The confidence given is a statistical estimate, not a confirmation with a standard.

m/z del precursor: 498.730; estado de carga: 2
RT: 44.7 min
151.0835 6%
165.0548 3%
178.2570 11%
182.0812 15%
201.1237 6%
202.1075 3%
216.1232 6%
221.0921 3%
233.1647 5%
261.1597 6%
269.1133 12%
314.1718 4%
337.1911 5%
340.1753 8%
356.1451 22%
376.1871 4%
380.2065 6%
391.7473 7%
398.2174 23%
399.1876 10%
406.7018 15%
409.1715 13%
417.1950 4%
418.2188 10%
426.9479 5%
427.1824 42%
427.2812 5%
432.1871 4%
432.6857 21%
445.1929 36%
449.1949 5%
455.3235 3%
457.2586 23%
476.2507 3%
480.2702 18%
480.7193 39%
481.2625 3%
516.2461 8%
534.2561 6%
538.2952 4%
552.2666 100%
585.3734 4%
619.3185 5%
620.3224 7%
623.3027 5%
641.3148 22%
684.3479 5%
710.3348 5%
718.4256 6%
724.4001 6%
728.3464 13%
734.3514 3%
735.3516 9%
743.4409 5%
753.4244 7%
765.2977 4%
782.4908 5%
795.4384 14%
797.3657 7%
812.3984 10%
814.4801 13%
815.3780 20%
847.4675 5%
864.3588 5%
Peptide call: EESVPVSSY
Probability: 99%
PTMs: none | From protein: Uncharacterized aarF domain-containing protein kinase 2 (ADCK2, Q7Z695) | Position in protein: 403-411 | Protein's organism: Homo sapiens | Stretches of unproven order: E1-V4, P5-V6
Assigned peaks:
552.27	y5
427.18	b4-H2O
445.19	b4
641.31	b6
356.15	y3
815.38	b8
182.08	y1
728.35	b7
269.11	y2
797.37	b8-H2O
534.26	y5-H2O
623.30	b6-H2O
710.33	b7-H2O
417.20	a4
Probably mixed in: VTASVRLSY (2+, m/z 498.28): b2 201.12, y4 538.30, y6 724.40, y7 795.44, b8 814.48

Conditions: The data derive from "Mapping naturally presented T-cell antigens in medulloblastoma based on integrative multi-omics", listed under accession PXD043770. Sample source (organism): Homo sapiens. Recorded for this sample: material: brain tumor tissue; clinical group: medulloblastoma; extract: HLA class I immunoprecipitation (W6/32). The experiment did not involve protease digestion of the sample. These are CID spectra acquired on Orbitrap Fusion Lumos.